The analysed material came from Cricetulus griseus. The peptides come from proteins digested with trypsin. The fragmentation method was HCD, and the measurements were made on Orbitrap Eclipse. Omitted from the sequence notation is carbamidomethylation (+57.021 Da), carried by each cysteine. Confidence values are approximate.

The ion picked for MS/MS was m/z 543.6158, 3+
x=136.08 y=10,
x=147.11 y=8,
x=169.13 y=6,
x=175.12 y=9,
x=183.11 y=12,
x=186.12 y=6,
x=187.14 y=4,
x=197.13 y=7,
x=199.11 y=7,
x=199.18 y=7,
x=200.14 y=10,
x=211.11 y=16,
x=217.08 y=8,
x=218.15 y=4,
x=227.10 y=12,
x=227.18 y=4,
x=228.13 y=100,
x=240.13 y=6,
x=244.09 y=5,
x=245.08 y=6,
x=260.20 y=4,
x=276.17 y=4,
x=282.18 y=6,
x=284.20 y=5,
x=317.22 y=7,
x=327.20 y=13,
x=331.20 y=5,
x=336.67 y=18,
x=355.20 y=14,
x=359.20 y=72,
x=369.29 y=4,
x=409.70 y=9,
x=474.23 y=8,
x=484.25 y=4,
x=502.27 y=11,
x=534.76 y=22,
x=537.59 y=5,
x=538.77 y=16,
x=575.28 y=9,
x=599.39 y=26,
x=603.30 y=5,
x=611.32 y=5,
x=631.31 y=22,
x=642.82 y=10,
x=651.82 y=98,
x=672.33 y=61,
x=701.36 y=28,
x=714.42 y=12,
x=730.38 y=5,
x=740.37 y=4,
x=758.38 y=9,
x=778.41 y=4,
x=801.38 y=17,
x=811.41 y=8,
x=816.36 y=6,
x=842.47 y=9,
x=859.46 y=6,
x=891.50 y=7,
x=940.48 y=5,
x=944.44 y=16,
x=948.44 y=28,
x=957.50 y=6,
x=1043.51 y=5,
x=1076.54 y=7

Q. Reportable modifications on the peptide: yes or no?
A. No, there is none to report.

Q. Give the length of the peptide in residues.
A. The peptide is 14 residues long.

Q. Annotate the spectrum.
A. 175.12 y1 +R, 359.20 y3 +PS, 474.23 y4 +D, 575.28 y5 +T, 672.33 y6 +P, 336.67 y6++, 801.38 y7 +E, 948.44 y8 +F, 1076.54 y9 +K, 538.77 y9++, 651.82 y11++ +PE, 701.36 y12++ +V, 758.38 y13++ +N, 228.13 b2 +LN, 327.20 b3 +V, 957.50 b8, 642.82 y11-H2O++, 211.11 b2-NH3, 940.48 b8-NH3, 200.14 a2, 169.13 int. VP-CO, 197.13 int. VP, 199.11 int. PT, 217.08 int. TD, 227.10 int. PE, 355.20 int. PEK, 502.27 int. PEKF, 631.31 int. PEKFE

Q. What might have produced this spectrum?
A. LNVPEKFEPTDPSR (almost certain)
Another precursor seems to contribute: QFAEMYVAK/2 at m/z 543.77, with 147.11 y1, 218.15 y2, 317.22 y3, 611.32 y5, 740.37 y6, 811.41 y7